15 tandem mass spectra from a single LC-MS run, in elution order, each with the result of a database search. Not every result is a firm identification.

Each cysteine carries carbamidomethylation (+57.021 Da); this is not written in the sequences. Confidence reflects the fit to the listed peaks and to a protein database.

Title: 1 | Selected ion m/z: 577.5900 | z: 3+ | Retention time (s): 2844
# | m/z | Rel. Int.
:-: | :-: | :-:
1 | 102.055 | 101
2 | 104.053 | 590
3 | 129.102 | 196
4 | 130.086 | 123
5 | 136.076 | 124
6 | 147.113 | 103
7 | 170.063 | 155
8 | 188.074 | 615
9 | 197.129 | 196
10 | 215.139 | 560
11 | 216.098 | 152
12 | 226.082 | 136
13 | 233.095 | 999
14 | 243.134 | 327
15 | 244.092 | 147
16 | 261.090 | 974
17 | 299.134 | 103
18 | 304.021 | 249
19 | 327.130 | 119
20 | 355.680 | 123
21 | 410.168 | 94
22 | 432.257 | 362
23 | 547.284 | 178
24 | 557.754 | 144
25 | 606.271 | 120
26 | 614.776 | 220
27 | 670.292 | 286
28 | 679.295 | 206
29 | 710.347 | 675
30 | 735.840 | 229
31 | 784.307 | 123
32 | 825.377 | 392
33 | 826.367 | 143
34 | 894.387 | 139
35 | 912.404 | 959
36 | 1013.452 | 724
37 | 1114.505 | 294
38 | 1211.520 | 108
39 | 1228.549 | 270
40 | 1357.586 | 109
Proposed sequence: MEIENTTSDYDREK
Certainty: near certain
Order not fixed by the main ion series: M1-E2, R12-E13
Labelled peaks: [(233.10, "a2"), (261.09, "b2"), (912.40, "y7"), (1013.45, "y8"), (710.35, "y5"), (104.05, "imm. M"), (215.14, "internal EI-CO"), (825.38, "y6"), (432.26, "y3"), (243.13, "internal EI"), (1114.51, "y9"), (670.29, "y11-H2O²⁺"), (1228.55, "y10"), (735.84, "y12²⁺"), (614.78, "y10²⁺"), (679.30, "y11²⁺"), (129.10, "y1-H2O"), (547.28, "y4"), (216.10, "internal NT"), (244.09, "internal EN"), (557.75, "y9²⁺"), (894.39, "y7-H2O"), (226.08, "internal EN-H2O"), (136.08, "imm. Y"), (355.68, "y5²⁺"), (130.09, "y1-NH3"), (1357.59, "y11"), (1211.52, "y10-NH3"), (147.11, "y1"), (102.06, "imm. E")]

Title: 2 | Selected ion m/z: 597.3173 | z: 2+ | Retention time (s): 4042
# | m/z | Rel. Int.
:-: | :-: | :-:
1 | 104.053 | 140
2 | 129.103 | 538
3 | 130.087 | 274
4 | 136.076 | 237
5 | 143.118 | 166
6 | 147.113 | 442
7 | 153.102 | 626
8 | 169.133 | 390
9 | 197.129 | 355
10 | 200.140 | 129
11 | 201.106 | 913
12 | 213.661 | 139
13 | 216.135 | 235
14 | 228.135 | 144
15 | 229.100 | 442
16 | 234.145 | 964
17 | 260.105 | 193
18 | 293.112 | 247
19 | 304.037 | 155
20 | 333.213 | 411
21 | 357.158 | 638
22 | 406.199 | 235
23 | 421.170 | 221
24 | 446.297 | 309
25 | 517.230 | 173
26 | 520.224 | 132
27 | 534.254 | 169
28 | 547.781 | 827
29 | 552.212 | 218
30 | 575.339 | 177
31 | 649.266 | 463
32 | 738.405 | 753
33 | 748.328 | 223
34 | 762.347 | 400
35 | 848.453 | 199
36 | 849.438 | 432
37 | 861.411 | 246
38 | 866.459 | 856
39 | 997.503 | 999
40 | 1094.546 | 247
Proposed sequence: VPMQYEIVSK
Certainty: near certain
Order not fixed by the main ion series: none
Labelled peaks: [(997.50, "y8"), (234.15, "y2"), (201.11, "internal PM-CO"), (866.46, "y7"), (547.78, "y9²⁺"), (738.41, "y6"), (357.16, "internal PMQ"), (129.10, "y1-H2O"), (649.27, "internal PMQYE"), (229.10, "internal PM"), (147.11, "y1"), (849.44, "y7-NH3"), (333.21, "y3"), (762.35, "internal PMQYEI"), (169.13, "a2"), (197.13, "b2"), (446.30, "y4"), (130.09, "y1-NH3"), (293.11, "internal YE"), (1094.55, "y9"), (861.41, "b7"), (136.08, "imm. Y"), (406.20, "internal YEI"), (216.14, "y2-H2O"), (748.33, "b6"), (421.17, "internal QYE"), (552.21, "internal MQYE"), (848.45, "y7-H2O"), (260.11, "internal MQ"), (575.34, "y5"), (534.25, "internal QYEI"), (104.05, "imm. M"), (520.22, "internal PMQY")]

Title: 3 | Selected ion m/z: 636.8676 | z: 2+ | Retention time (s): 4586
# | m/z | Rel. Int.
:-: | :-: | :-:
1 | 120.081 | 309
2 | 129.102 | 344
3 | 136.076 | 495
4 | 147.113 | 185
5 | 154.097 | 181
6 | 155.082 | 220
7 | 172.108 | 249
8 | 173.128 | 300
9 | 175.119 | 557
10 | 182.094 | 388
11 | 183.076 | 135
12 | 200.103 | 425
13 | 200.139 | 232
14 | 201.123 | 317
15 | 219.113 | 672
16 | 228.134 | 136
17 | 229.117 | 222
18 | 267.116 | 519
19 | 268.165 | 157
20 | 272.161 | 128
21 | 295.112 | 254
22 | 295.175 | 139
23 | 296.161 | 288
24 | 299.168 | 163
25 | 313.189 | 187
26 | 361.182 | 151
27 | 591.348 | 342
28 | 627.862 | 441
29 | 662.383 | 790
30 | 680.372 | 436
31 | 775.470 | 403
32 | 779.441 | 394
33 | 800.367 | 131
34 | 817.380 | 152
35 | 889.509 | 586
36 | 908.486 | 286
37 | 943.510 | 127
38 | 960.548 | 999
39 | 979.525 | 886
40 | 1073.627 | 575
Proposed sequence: QAIANLATTTLR
Certainty: near certain
Order not fixed by the main ion series: Q1-A2, T8-L11
Labelled peaks: [(960.55, "y9"), (662.38, "y6"), (889.51, "y8"), (1073.63, "y10"), (175.12, "y1"), (627.86, "precursor-H2O²⁺"), (200.10, "b2"), (775.47, "y7"), (182.09, "b2-H2O"), (591.35, "y5"), (296.16, "b3-NH3"), (172.11, "a2"), (200.14, "internal NL-CO"), (313.19, "b3"), (295.18, "b3-H2O"), (228.13, "internal NL"), (183.08, "b2-NH3")]
Looks chimeric with: YMAEVYTQLR, charge 2, m/z 637.32; its peaks: b2 295.11, y5 680.37, y6 779.44, y7 908.49, y8 979.53

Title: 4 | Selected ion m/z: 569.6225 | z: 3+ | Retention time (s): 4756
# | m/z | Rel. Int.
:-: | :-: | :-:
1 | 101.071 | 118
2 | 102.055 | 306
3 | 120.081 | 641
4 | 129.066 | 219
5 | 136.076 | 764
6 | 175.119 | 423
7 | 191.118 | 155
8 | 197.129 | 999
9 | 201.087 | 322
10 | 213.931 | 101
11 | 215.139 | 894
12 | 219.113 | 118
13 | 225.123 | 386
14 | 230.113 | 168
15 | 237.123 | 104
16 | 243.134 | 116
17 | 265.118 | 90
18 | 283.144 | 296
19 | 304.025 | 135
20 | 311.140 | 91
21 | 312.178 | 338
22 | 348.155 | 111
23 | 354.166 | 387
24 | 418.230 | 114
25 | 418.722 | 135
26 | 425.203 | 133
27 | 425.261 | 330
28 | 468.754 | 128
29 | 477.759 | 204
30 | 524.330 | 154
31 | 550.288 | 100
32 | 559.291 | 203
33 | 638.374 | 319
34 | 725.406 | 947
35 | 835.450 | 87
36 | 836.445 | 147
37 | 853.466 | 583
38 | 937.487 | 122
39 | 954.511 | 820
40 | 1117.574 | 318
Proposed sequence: EIEAFYTQSNVLHR
Certainty: near certain
Order not fixed by the main ion series: E1-I2, E3-F5
Labelled peaks: [(725.41, "y6"), (215.14, "a2"), (954.51, "y8"), (136.08, "imm. Y"), (120.08, "imm. F"), (853.47, "y7"), (175.12, "y1"), (354.17, "b3-H2O"), (225.12, "b2-H2O"), (312.18, "y2"), (425.26, "y3"), (201.09, "internal EA"), (638.37, "y5"), (1117.57, "y9"), (102.06, "a1"), (283.14, "internal FY-CO"), (477.76, "y8²⁺"), (559.29, "y9²⁺"), (230.11, "internal TQ"), (191.12, "internal AF-CO"), (524.33, "y4"), (836.45, "y7-NH3"), (418.72, "y7-NH3²⁺"), (425.20, "b4-H2O"), (468.75, "y8-H2O²⁺"), (937.49, "y8-NH3"), (219.11, "internal AF"), (101.07, "imm. Q"), (243.13, "b2"), (418.23, "y7-H2O²⁺"), (348.16, "internal EAF"), (237.12, "internal YT-CO"), (550.29, "y9-H2O²⁺"), (311.14, "internal FY"), (265.12, "internal YT"), (835.45, "y7-H2O")]

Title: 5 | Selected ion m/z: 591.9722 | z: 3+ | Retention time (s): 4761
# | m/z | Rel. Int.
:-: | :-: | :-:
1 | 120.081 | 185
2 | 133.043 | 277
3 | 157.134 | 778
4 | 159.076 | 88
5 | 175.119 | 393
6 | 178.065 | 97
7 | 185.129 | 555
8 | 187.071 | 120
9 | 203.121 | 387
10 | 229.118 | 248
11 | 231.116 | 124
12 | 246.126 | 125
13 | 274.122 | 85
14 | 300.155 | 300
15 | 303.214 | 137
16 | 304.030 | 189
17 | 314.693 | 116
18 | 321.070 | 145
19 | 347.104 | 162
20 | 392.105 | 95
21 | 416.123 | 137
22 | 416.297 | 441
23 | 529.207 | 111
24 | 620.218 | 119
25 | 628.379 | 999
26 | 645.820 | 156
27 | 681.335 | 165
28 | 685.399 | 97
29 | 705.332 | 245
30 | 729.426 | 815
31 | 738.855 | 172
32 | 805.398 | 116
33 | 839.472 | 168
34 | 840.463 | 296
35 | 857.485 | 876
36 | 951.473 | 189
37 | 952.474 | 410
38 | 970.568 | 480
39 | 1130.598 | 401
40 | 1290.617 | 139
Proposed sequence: LAIDACCIQTPDIKR
Certainty: near certain
Order not fixed by the main ion series: L1-A2, P11-D12
Labelled peaks: [(628.38, "y5"), (857.49, "y7"), (729.43, "y6"), (157.13, "a2"), (185.13, "b2"), (970.57, "y8"), (416.30, "y3"), (1130.60, "y9"), (175.12, "y1"), (300.16, "internal AID"), (840.46, "y7-NH3"), (133.04, "imm. C(cam)"), (229.12, "internal ID"), (738.86, "y12²⁺"), (839.47, "y7-H2O"), (681.34, "y11²⁺"), (347.10, "internal DAC"), (645.82, "y10²⁺"), (321.07, "internal CC"), (303.21, "y2"), (246.13, "internal CI-CO"), (187.07, "internal DA"), (314.69, "y5²⁺"), (392.11, "internal ACC"), (159.08, "internal DA-CO"), (274.12, "internal CI")]

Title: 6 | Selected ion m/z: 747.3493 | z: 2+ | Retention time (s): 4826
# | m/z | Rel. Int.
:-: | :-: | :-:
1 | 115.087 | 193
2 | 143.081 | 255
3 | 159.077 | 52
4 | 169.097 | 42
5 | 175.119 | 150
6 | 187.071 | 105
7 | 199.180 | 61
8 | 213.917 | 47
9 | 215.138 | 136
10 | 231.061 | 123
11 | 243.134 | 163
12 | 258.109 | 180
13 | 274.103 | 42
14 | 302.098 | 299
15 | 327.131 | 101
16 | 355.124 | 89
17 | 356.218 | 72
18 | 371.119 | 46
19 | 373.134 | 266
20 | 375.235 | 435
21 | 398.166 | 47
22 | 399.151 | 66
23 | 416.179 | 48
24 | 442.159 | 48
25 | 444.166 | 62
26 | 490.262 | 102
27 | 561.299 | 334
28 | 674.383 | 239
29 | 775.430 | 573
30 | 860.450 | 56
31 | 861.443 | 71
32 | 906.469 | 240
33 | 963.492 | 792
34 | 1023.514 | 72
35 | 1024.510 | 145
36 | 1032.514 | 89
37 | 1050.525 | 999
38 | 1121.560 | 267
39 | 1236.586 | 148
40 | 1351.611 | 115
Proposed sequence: AADDASGMTIADSLR
Certainty: near certain
Order not fixed by the main ion series: S13-L14
Labelled peaks: [(1050.53, "y10"), (963.49, "y9"), (775.43, "y7"), (375.24, "y3"), (561.30, "y5"), (302.10, "internal ADD"), (1121.56, "y11"), (373.13, "b4"), (143.08, "b2"), (906.47, "y8"), (674.38, "y6"), (115.09, "a2"), (258.11, "b3"), (175.12, "y1"), (1236.59, "y12"), (215.14, "internal TI"), (231.06, "internal DD"), (1351.61, "y13"), (187.07, "internal AD"), (490.26, "y4"), (355.12, "b4-H2O"), (1032.51, "y10-H2O"), (159.08, "internal AS"), (274.10, "internal DAS")]

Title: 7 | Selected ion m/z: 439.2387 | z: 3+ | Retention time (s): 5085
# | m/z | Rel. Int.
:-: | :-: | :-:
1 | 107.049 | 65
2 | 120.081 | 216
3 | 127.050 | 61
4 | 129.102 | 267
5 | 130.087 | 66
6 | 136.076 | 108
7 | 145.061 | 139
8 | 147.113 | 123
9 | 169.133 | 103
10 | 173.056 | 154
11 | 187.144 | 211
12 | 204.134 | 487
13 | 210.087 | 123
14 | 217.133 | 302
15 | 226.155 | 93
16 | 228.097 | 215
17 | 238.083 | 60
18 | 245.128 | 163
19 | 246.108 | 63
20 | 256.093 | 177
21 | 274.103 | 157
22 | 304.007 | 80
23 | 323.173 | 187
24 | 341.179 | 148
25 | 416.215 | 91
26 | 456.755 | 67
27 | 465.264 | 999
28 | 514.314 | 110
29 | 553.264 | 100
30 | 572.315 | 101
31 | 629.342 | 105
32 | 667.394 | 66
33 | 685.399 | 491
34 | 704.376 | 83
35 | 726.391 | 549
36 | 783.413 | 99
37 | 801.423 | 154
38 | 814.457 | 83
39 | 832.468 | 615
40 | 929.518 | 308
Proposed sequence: DGTLPFLRPDGK
Certainty: near certain
Order not fixed by the main ion series: D1-G2, P9-D10
Labelled peaks: [(465.26, "y8²⁺"), (832.47, "y7"), (726.39, "internal PFLRPD"), (685.40, "y6"), (204.13, "y2"), (929.52, "y8"), (217.13, "internal PF-CO"), (129.10, "y1-H2O"), (120.08, "imm. F"), (256.09, "b3-H2O"), (245.13, "internal PF"), (274.10, "b3"), (173.06, "b2"), (145.06, "a2"), (147.11, "y1"), (514.31, "internal PFLR"), (572.32, "y5"), (416.22, "y4"), (814.46, "y7-H2O"), (456.76, "y8-NH3²⁺"), (667.39, "y6-H2O"), (130.09, "y1-NH3"), (246.11, "a3")]

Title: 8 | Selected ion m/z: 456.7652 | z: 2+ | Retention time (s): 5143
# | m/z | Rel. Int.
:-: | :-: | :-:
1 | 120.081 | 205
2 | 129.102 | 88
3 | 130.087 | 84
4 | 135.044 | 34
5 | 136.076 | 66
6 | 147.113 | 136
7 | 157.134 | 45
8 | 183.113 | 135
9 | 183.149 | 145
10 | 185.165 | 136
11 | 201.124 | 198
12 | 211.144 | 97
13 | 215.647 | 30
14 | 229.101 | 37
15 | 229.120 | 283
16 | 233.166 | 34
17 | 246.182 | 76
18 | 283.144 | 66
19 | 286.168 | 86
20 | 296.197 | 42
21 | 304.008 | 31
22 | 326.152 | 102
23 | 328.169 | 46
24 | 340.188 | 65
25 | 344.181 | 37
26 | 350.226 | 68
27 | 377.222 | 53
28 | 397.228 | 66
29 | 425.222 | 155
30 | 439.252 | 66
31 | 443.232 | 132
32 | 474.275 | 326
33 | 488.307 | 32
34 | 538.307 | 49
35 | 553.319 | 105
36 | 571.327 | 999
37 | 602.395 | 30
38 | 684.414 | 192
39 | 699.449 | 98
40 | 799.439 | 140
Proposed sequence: LDLPPMVK
Certainty: near certain
Order not fixed by the main ion series: none
Labelled peaks: [(571.33, "y5"), (474.28, "y4"), (229.12, "b2"), (201.12, "a2"), (684.41, "y6"), (425.22, "internal PPMV"), (183.15, "internal LP-CO"), (799.44, "y7"), (147.11, "y1"), (326.15, "internal PPM"), (211.14, "internal LP"), (129.10, "y1-H2O"), (286.17, "y5²⁺"), (130.09, "y1-NH3"), (246.18, "y2"), (439.25, "b4"), (377.22, "y3"), (328.17, "internal PMV"), (229.10, "internal PM")]

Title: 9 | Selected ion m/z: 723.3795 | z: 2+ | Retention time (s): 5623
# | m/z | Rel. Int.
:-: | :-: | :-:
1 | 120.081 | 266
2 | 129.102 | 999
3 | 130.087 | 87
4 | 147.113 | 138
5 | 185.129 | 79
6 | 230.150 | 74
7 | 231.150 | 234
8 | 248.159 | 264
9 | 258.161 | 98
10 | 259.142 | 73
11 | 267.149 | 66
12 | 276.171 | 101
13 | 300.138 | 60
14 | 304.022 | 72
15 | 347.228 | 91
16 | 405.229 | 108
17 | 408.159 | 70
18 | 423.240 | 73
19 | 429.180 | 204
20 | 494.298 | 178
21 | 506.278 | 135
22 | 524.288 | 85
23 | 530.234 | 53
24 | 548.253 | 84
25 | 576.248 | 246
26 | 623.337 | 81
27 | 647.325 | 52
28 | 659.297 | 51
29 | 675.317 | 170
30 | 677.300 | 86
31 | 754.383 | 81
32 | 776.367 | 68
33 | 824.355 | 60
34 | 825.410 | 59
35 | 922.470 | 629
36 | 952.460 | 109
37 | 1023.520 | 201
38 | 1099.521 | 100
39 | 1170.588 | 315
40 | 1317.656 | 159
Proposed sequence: KFFTPAMEFVTK
Certainty: near certain
Order not fixed by the main ion series: none
Labelled peaks: [(129.10, "y1-H2O"), (922.47, "y8"), (1170.59, "y10"), (120.08, "imm. F"), (248.16, "y2"), (576.25, "internal PAMEF"), (429.18, "internal PAME"), (1023.52, "y9"), (494.30, "y4"), (675.32, "internal PAMEFV"), (1317.66, "y11"), (147.11, "y1"), (506.28, "b4-H2O"), (952.46, "b8"), (405.23, "b3-H2O"), (276.17, "b2"), (1099.52, "b9"), (258.16, "b2-H2O"), (347.23, "y3"), (130.09, "y1-NH3"), (524.29, "b4"), (754.38, "y6"), (623.34, "y5"), (230.15, "y2-H2O"), (259.14, "b2-NH3"), (423.24, "b3"), (408.16, "internal MEF"), (300.14, "internal PAM"), (825.41, "y7")]

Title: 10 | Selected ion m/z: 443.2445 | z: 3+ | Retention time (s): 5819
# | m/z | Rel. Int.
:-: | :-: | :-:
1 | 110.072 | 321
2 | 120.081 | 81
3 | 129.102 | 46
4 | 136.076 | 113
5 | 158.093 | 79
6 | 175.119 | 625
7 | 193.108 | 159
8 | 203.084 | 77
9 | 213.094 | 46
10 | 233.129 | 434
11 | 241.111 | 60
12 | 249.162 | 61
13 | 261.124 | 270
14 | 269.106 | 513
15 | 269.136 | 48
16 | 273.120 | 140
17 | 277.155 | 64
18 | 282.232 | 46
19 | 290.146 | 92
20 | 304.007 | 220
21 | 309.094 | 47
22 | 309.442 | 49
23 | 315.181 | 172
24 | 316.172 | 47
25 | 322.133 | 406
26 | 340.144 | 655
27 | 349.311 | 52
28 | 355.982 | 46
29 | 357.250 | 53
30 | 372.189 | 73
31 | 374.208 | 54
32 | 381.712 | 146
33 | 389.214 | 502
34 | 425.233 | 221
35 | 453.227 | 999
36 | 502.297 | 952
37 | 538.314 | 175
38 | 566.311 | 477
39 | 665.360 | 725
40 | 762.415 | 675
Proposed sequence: HMALIPYIVDR
Certainty: near certain
Order not fixed by the main ion series: H1-M2
Labelled peaks: [(453.23, "b4"), (502.30, "y4"), (665.36, "y5"), (762.42, "y6"), (340.14, "b3"), (175.12, "y1"), (269.11, "b2"), (389.21, "y3"), (566.31, "b5"), (233.13, "internal PY-CO"), (322.13, "b3-H2O"), (110.07, "imm. H"), (261.12, "internal PY"), (425.23, "a4"), (538.31, "a5"), (381.71, "y6²⁺"), (273.12, "y2-NH3"), (136.08, "imm. Y"), (290.15, "y2"), (158.09, "y1-NH3"), (203.08, "internal MA"), (372.19, "y3-NH3"), (277.16, "internal YI"), (249.16, "internal YI-CO"), (241.11, "a2"), (374.21, "internal IPY")]

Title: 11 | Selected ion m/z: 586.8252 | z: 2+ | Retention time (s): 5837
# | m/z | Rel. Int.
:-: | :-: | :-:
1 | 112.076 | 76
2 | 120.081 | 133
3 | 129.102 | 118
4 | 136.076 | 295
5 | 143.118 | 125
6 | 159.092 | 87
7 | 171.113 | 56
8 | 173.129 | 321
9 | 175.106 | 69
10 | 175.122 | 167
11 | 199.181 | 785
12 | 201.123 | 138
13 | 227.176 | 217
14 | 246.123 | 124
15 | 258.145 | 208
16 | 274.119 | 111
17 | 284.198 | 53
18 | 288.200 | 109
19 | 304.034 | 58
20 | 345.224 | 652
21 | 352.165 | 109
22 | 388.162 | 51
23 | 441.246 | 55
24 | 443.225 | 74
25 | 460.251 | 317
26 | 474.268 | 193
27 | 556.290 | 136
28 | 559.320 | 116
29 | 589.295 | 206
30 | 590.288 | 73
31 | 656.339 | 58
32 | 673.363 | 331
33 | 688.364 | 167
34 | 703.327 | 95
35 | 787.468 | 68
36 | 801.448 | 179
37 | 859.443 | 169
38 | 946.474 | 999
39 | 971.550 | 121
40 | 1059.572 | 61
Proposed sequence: IIGMAGVLDGAR
Certainty: very likely
Order not fixed by the main ion series: M4-A11
Labelled peaks: [(946.47, "y10"), (199.18, "a2"), (227.18, "b2"), (175.12, "y1"), (1059.57, "y11"), (284.20, "b3")]

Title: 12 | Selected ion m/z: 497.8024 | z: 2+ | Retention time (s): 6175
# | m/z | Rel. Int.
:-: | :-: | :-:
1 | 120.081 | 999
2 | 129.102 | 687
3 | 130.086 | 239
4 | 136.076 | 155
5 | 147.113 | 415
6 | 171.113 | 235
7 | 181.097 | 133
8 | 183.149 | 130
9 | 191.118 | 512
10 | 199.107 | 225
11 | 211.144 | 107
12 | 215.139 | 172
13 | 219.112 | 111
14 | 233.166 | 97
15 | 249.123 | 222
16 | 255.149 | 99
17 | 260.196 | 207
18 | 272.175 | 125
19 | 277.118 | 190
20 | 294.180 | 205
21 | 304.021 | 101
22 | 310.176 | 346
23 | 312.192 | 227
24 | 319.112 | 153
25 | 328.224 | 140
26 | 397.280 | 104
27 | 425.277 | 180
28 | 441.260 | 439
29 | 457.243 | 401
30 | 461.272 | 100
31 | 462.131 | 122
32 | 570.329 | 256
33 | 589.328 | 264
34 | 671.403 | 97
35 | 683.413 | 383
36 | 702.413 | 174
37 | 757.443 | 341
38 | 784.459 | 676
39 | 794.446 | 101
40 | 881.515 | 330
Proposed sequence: IPTLIFYK
Certainty: near certain
Order not fixed by the main ion series: none
Labelled peaks: [(120.08, "imm. F"), (129.10, "y1-H2O"), (784.46, "y6"), (441.26, "y7²⁺"), (147.11, "y1"), (457.24, "y3"), (683.41, "y5"), (310.18, "y2"), (881.52, "y7"), (570.33, "y4"), (130.09, "y1-NH3"), (171.11, "internal PT-CO"), (312.19, "b3"), (199.11, "internal PT"), (294.18, "b3-H2O"), (425.28, "b4"), (215.14, "internal TL"), (136.08, "imm. Y"), (328.22, "internal TLI"), (181.10, "internal PT-H2O"), (183.15, "a2"), (211.14, "b2"), (397.28, "a4")]

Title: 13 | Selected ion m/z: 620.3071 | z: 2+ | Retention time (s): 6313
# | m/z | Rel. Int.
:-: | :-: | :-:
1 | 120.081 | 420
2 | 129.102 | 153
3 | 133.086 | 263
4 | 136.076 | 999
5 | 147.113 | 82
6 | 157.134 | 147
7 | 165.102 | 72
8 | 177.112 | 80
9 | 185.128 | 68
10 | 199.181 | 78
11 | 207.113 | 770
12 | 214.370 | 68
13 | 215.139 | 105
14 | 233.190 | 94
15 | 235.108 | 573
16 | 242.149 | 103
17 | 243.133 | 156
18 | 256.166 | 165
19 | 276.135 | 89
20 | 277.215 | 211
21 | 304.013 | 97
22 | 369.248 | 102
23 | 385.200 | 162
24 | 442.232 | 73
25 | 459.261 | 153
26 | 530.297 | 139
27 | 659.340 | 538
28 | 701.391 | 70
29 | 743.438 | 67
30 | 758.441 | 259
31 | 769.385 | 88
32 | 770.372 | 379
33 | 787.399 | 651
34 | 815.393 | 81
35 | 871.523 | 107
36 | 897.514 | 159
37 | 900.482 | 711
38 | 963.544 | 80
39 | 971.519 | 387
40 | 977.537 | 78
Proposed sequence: DM[+15.9949]SFEVNLLR
Certainty: toss-up
Labelled peaks: [(120.08, "imm. F"), (977.54, "y8"), (743.44, "y6")]
Looks chimeric with: AAIILPSSILNK, charge 2, m/z 620.39; its peaks: y1 147.11, b3 256.17, b4 369.25, y7 758.44, y8 871.52

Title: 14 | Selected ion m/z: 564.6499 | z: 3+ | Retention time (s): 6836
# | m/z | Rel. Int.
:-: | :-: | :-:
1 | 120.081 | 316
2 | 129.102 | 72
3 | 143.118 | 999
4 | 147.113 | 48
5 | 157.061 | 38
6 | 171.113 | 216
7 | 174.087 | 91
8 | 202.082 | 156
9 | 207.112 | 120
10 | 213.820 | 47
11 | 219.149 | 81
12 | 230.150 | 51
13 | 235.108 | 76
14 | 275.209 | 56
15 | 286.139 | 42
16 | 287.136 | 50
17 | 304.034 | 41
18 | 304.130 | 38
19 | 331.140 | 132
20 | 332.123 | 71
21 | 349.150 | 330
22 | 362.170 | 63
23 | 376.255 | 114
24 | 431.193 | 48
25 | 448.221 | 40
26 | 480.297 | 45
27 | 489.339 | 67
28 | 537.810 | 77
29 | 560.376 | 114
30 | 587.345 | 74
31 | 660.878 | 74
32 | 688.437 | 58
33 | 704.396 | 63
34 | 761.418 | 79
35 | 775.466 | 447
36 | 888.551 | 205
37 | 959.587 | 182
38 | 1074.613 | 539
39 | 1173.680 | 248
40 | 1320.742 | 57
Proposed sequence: AVNSFVDAISQALTKK
Certainty: near certain
Order not fixed by the main ion series: A1-V2
Labelled peaks: [(143.12, "a2"), (1074.61, "y10"), (775.47, "y7"), (349.15, "internal NSF"), (120.08, "imm. F"), (1173.68, "y11"), (171.11, "b2"), (888.55, "y8"), (959.59, "y9"), (202.08, "internal NS"), (331.14, "internal NSF-H2O"), (207.11, "internal SF-CO"), (376.26, "y3"), (560.38, "y5"), (174.09, "internal NS-CO"), (761.42, "y14²⁺"), (537.81, "y10²⁺"), (235.11, "internal SF"), (660.88, "y12²⁺"), (587.35, "y11²⁺"), (129.10, "y1-H2O"), (489.34, "y4"), (704.40, "y13²⁺"), (362.17, "internal FVD"), (688.44, "y6"), (1320.74, "y12"), (275.21, "y2"), (230.15, "internal TK"), (287.14, "internal SQA"), (147.11, "y1"), (480.30, "y9²⁺"), (286.14, "internal VDA"), (448.22, "internal VNSF")]

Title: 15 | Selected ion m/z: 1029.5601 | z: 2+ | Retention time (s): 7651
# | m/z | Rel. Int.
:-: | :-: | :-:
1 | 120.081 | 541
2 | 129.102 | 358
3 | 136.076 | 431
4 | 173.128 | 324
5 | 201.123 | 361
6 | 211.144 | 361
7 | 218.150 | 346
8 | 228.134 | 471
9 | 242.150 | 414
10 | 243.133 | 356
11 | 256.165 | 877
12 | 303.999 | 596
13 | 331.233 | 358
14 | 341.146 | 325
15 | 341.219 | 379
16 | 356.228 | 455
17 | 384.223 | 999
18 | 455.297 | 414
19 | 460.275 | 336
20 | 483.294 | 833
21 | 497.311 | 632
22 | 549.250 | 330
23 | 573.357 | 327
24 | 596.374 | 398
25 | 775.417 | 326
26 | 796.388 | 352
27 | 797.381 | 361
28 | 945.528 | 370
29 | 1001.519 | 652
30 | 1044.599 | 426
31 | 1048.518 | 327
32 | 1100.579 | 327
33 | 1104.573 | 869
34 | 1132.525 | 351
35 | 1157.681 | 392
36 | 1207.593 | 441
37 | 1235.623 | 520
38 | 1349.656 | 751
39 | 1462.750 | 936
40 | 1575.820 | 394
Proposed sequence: VGVVGAIINMSELSDEILAK
Certainty: near certain
Order not fixed by the main ion series: V1-V3, V4-A6, S11-L13, S14-D15, E16-I17, A19-K20
Labelled peaks: [(1462.75, "y13"), (256.17, "b3"), (1104.57, "y10"), (483.29, "b6"), (1349.66, "y12"), (1235.62, "y11"), (228.13, "internal IN"), (242.15, "internal GAI"), (455.30, "a6"), (596.37, "b7"), (1575.82, "y14"), (341.22, "internal IIN"), (201.12, "y2-NH3"), (331.23, "y3"), (129.10, "a2"), (243.13, "internal EL"), (218.15, "y2"), (573.36, "y5"), (775.42, "y7")]

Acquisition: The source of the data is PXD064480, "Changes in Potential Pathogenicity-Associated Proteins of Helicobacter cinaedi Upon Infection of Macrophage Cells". This one is from Helicobacter cinaedi CCUG 18818 = ATCC BAA-847. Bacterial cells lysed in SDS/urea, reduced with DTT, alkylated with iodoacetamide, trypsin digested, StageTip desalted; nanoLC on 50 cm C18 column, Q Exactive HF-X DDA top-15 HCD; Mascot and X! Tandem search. Experimental condition: strain: ATCC BAA-847. The digest was prepared with trypsin.